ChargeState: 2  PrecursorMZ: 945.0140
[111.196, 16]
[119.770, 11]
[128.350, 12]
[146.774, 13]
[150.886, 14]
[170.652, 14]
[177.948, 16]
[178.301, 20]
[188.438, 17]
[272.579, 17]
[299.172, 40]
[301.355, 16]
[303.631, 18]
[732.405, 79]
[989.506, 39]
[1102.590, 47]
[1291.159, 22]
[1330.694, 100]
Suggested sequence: GLQFLDLIQEGNIGLMK
Assignment confidence: 90%
Modified residues: none | Calculated monoisotopic mass: 1888.0128 Da | Neutral mass: 1888.013 Da
What each peak is: 299.172 b(3) | 732.405 y(7) | 989.506 y(9) | 1102.590 y(10) | 1330.694 y(12)

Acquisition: The digest was prepared with trypsin. For these measurements the instrument was Orbitrap Fusion Lumos. Fragment m/z values are singly charged equivalents where a charge could be assigned, and as recorded otherwise.